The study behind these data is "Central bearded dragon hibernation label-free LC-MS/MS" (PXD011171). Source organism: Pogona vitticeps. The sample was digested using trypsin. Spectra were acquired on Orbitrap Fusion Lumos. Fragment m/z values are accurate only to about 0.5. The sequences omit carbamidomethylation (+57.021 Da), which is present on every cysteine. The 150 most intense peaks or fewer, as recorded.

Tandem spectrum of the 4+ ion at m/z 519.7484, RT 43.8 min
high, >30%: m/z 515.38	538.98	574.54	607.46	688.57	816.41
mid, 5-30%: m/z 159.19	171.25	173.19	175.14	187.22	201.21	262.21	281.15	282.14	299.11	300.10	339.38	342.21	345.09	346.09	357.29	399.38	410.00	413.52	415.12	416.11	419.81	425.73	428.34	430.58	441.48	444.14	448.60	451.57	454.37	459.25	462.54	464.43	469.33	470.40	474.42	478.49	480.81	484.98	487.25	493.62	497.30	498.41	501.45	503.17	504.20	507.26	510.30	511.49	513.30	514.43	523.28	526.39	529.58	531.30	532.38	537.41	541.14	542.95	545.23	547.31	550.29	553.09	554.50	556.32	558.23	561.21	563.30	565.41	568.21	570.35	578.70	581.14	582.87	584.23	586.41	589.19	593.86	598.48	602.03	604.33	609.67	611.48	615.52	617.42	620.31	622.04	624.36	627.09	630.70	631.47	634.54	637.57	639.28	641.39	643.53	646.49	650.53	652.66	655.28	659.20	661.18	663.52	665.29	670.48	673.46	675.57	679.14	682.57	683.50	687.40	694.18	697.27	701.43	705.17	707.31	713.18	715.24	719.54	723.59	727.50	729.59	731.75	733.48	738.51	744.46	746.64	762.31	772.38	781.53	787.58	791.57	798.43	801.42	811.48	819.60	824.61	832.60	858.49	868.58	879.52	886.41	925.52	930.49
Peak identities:
175.14	y1
262.21	y2
547.31	y4
538.98	y9(2+)
574.54	y10(2+)
688.57	y12(2+)
357.29	b3
428.34	b4
701.43	b6
816.41	b7
565.41	b10(2+) or y10-H2O(2+)
673.46	b12(2+) or a6
159.19	imm(W)
Candidate peptides: {"RAEASWDIAEESSPRESR": 0.99}
Modifications: none | Precursor error: -1.1 ppm | From protein: Capping protein, Arp2/3 and myosin-I linker protein 3 isoform X1 (CARMIL3, A0ABM5EJ41) | Protein positions: 1232-1249 | Taxon: Pogona vitticeps | Observed mass: 2074.964 Da | Stretches of unproven order: R1-E3, S5-W6, E10-P14, R15-E16